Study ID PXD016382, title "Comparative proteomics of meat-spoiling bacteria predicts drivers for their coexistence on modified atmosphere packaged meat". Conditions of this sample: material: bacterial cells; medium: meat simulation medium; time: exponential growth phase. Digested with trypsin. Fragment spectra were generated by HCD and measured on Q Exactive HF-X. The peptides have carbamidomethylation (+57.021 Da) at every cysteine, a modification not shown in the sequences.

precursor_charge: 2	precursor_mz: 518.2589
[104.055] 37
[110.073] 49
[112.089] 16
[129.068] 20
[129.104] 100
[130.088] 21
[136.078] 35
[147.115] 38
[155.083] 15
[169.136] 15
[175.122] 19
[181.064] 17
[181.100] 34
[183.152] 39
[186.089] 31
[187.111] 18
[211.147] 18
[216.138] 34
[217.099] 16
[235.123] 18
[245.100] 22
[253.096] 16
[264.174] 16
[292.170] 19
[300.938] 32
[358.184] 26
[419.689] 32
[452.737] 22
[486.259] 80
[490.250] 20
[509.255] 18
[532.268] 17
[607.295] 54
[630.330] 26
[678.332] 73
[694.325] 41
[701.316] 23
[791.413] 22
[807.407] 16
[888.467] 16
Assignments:
M immonium	104.055
y1-H2O	129.104
y1-NH3	130.088
y1	147.115
b2-CH4SO	181.100
internal AGG	186.089
b2	245.100
b3	358.184
parent-CH4SO^2+	486.259
parent-H2O^2+	509.255
y5-H2O	532.268
y6	607.295
y7	678.332
y8	791.413
y9	888.467
Sequence: M(+15.99)PIAGGNTMK, probability 0.99
Theoretical neutral mass: 1034.4889 Da
Precursor mass error: +13.9 ppm
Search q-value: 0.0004
Precursor neutral mass: 1034.503 Da